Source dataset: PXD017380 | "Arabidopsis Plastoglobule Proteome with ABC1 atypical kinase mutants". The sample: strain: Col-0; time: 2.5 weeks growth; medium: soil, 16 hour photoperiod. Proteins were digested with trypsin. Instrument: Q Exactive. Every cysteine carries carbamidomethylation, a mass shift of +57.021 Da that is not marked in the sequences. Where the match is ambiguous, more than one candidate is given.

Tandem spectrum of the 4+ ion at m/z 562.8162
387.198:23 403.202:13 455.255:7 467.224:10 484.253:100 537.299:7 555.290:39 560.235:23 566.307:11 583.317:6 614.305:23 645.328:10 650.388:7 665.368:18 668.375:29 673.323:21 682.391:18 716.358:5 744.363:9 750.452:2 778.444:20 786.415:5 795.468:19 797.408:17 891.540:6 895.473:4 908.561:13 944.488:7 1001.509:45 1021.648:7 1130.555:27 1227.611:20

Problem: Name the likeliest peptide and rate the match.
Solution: GALNVGAVLILPEGFELAPPDR 99%

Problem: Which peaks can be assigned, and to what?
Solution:
387.20  y3
484.25  y4
555.29  y5
668.38  y6
797.41  y7
944.49  y8
1001.51  y9
1130.56  y10
1227.61  y11
614.31  y11^2
455.26  b5
583.32  b7
682.39  b8
795.47  b9
908.56  b10
1021.65  b11
467.22  y4-NH3
665.37  b8-NH3
778.44  b9-NH3
891.54  b10-NH3
560.24  int. PEGFE
673.32  int. PEGFEL

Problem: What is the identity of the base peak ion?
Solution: At m/z 484.253 the ion is y4, which denotes the last 4 residues (PPDR), charge 1+.

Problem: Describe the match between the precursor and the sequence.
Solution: The mass error is +4.2 ppm, as the calculated m/z is 562.8139.